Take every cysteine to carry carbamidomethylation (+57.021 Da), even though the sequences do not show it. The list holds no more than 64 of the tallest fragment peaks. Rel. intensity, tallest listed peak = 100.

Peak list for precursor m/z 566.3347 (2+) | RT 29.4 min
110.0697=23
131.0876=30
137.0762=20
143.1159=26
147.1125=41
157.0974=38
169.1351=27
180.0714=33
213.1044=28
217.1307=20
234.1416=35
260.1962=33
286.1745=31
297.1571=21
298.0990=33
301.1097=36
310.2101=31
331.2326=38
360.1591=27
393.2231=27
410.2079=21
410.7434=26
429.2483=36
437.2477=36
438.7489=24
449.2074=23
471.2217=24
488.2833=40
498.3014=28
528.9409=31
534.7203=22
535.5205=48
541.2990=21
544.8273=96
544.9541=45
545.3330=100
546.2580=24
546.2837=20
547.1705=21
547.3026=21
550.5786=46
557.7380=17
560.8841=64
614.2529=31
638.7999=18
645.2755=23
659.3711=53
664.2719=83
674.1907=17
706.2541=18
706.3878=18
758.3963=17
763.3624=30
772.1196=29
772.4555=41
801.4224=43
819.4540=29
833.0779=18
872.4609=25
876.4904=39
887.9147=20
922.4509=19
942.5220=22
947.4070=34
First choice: [Carbamyl]-IVGHLTHALK (fairly confident)
Modifications: carbamylation on the N-terminus
Molecular formula: C51H86N16O13
Theoretical neutral mass: 1130.6560 Da
Precursor error: -1.0 ppm
Measured neutral mass: 1130.655 Da
Residues whose order the peaks leave open: G3-H7
Peaks accounted for:
H immonium: 110.0697
y1: 147.1125
b1: 157.0974
y2: 260.1962
y3: 331.2326
y8^2+: 438.7489
y9^2+: 488.2833
b7: 801.4224
b8: 872.4609
y8: 876.4904

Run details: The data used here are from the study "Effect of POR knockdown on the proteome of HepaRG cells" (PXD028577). Sample species: Homo sapiens. Experimental condition: strain: HepaRG; material: differentiated HepaRG cells. Peptides were produced with trypsin as the protease. The instrument used was 6550 iFunnel Q-TOF LC/MS.